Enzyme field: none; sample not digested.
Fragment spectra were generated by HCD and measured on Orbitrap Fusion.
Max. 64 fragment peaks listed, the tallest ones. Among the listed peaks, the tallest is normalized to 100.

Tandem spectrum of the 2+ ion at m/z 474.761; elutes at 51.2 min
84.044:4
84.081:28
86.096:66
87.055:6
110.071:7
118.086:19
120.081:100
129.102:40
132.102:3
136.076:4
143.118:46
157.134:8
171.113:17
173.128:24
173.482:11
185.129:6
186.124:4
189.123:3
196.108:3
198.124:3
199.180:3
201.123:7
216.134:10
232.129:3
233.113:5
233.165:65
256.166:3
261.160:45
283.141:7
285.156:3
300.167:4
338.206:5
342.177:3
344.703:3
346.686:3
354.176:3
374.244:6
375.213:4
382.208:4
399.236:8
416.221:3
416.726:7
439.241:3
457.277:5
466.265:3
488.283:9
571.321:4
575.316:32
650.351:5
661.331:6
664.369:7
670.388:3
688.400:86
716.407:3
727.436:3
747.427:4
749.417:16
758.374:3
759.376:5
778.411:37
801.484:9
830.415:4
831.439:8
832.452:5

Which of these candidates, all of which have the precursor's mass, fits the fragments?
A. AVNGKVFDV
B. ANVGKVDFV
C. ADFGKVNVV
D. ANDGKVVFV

Best fit: A

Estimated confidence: 0.90
Competing matches: GLNFGKVDV (confidence 0.05)
What each peak is for the leading candidate:
  120.081 immonium F
  143.118 a2
  778.411 y7
  84.081 immonium K-NH3
  118.086 y1
  171.113 b2
  831.439 b8
  399.236 internal-VNGK
  664.369 y6
  87.055 immonium N
  233.113 y2
  300.167 internal-NGK
  285.156 b3
  342.177 b4
  416.221 b8^2
  439.241 y8^2
  716.407 b7